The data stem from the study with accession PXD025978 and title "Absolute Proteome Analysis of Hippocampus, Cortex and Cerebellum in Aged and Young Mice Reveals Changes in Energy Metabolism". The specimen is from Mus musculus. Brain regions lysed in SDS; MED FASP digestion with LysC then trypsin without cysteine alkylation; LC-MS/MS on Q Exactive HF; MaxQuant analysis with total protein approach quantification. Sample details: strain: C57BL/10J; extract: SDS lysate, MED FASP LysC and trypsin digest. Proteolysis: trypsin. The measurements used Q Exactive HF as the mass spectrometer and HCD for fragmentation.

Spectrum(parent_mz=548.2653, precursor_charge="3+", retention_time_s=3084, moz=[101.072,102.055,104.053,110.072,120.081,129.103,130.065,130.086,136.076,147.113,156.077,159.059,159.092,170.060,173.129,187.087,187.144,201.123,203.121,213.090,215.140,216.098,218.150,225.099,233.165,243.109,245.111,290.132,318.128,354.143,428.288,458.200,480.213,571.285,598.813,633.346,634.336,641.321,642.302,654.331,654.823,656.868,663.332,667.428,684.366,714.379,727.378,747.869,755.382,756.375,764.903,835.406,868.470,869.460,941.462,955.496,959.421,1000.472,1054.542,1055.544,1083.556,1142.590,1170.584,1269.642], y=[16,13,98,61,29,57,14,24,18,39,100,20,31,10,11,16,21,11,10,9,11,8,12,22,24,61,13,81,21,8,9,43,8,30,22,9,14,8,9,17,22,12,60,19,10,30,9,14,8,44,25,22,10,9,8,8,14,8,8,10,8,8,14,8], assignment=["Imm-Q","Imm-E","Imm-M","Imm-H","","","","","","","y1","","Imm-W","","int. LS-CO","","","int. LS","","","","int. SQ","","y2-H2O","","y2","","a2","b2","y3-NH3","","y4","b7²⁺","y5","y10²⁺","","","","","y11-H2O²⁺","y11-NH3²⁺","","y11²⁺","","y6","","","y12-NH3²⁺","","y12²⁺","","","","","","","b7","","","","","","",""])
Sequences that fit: {"MWENRQNLLSQSH": "almost certain, 99%"}
Modifications: none
Chemical formula: C69H107N23O22S
Calculated mass: 1641.7682 Da
Mass error: +3.6 ppm
Backbone bonds with an ion: 8 of 12
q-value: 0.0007
Taxon: Mus musculus
Neutral mass: 1641.774 Da
Order taken from the database: N4-N7, S10-Q11